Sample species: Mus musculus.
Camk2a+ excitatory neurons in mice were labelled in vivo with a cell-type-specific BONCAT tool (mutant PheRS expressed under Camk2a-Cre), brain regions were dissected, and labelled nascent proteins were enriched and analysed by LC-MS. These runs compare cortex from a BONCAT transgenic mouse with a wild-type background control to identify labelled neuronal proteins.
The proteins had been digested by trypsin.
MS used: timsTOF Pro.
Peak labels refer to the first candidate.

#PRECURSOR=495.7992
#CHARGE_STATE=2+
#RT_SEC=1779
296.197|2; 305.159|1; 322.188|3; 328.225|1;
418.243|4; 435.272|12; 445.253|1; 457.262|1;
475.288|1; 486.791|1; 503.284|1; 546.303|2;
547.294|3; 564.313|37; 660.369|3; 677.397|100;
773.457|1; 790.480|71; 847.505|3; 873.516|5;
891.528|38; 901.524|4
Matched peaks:
- y2, 322.19
- y3, 435.27
- y4, 564.31
- y5, 677.40
- y6, 790.48
- y7, 891.53
- y2-NH3, 305.16
- y3-NH3, 418.24
- y4-H2O, 546.30
- y5-NH3, 660.37
- y6-NH3, 773.46
- y7-H2O, 873.52
- b3-H2O, 296.20
- internal-TIL, 328.23
- internal-TILE, 457.26
- internal-LELF, 503.28
Hits: {"VTILELFR": "99%"}
Modified residues: none
Chemical formula: C47H79N11O12
Calculated monoisotopic mass: 989.5910 Da
Bond coverage: 6 of 7
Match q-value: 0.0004
Protein: Solute carrier family 2, facilitated glucose transporter member 1 (Slc2a1, P17809)
Protein positions: 257-264
Taxon: Mus musculus
Neutral mass: 989.584 Da